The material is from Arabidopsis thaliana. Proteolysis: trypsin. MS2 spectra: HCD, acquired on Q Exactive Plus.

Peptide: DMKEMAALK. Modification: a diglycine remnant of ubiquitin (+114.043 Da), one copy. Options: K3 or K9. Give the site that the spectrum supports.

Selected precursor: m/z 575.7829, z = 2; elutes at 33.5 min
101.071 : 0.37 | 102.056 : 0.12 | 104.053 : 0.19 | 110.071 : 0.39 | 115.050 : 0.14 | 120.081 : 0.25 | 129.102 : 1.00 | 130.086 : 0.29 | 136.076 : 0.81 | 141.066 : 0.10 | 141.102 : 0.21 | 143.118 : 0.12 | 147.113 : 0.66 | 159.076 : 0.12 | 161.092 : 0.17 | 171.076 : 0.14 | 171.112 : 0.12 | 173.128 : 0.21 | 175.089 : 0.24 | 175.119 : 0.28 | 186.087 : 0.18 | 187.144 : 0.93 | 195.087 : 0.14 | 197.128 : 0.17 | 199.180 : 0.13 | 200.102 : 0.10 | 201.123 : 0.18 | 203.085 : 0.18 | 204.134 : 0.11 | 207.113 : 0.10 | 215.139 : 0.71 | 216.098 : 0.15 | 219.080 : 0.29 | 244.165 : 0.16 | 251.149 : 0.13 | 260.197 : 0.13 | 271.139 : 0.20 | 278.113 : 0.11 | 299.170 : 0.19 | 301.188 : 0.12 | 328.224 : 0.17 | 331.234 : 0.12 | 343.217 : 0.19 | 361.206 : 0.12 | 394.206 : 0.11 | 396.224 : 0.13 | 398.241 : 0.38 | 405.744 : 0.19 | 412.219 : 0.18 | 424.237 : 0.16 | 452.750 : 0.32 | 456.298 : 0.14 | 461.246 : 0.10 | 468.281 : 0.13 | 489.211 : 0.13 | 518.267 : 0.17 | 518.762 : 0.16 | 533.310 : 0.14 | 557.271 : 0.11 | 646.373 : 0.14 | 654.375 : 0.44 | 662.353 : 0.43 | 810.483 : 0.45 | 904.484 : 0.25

The modified residue is K3: DMK[GG]EMAALK. The ion evidence from y1 at 147.113, y5 at 533.310 and y6 at 662.353 matches a modified K3 and not a modification on K9.

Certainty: confident, 99%
Annotated peaks: imm E at 102.056, imm M at 104.053, y1-H2O at 129.102, y1-NH3 at 130.086, y1 at 147.113, a2 at 219.080, y2 at 260.197, y3 at 331.234, y7++ at 452.750, b3 at 489.211, y8++ at 518.267, y5 at 533.310, y6 at 662.353, y7 at 904.484